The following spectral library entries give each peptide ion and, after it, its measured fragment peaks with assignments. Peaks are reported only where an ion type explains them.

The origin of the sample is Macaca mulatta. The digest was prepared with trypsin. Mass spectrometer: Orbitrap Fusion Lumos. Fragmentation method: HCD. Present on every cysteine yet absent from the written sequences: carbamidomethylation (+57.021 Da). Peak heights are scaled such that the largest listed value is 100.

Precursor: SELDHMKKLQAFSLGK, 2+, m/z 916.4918
(147.1128,21) [y1+];
(186.1240,21) [y2-H2O+];
(189.0872,20) [a2+];
(204.1342,77) [y2+];
(217.0821,60) [b2+];
(253.0920,15) [internal DH];
(269.1058,11) [internal HM];
(306.1462,14) [internal AFS];
(317.2195,54) [y3+];
(404.2521,90) [y4+];
(551.3201,37) [y5+];
(554.2596,60) [a5+];
(582.2540,100) [b5+];
(622.3552,43) [y6+];
(685.2966,17) [a6+];
(694.3986,76) [y12++];
(713.2938,71) [b6+];
(714.8701,18) [b12++];
(749.3884,17) [b13-H2O++];
(751.9109,27) [y13++];
(758.3880,34) [b13++];
(799.9442,13) [y14-NH3++];
(805.9213,12) [b14-H2O++];
(808.4557,36) [y14++];
(814.9269,36) [b14++];
(841.3896,39) [b7+];
(843.4378,38) [b15++];
(863.5015,44) [y8+];
(907.4902,58) [p-H2O++];
(969.4855,32) [b8+];
(991.5959,68) [y9+];
(1064.5585,29) [b9-H2O+];
(1082.5674,31) [b9+];
(1119.6924,81) [y10+];
(1210.6224,39) [b10+];
(1250.7288,60) [y11+];
(1281.6614,29) [b11+];
(1387.7897,13) [y12+];
(1428.7330,54) [b12+];
(1628.8649,12) [b14+]
Match probability: 0.99

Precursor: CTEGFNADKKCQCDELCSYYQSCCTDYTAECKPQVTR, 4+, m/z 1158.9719
(175.1193,11) [y1+];
(234.0914,17) [a2+];
(244.0746,13) [b2-H2O+];
(262.0860,17) [b2+];
(276.1660,11) [y2+];
(373.1189,11) [b3-H2O+];
(448.1494,8) [b4+];
(544.7820,7) [y9++];
(600.3481,100) [y5+];
(676.8315,12) [y11++];
(728.4438,17) [y6+];
(763.2708,7) [b7-NH3+];
(857.8344,19) [b14++];
(888.4709,33) [y7+];
(895.3139,10) [b8+];
(922.3646,8) [b15++];
(944.8900,9) [y15++];
(988.4174,25) [y16++];
(1017.5145,32) [y8+];
(1043.9486,9) [y17-NH3++];
(1052.4513,11) [y17++];
(1052.9553,17) [y17++ 13C];
(1088.5520,43) [y9+];
(1102.4252,10) [b18++];
(1133.9778,15) [y18++];
(1189.6003,36) [y10+];
(1215.5107,11) [y19++];
(1250.4962,8) [y20-NH3++];
(1259.0240,15) [y20++];
(1265.4985,9) [b20++];
(1329.5146,9) [b21++];
(1330.0360,10) [y21-H2O++];
(1346.8942,9) [y32+++];
(1352.6633,22) [y11+];
(1395.5955,7) [y22++];
(1467.6859,14) [y12+];
(1568.7458,14) [y13+];
(1728.7482,9) [y14+]
Match probability: 0.99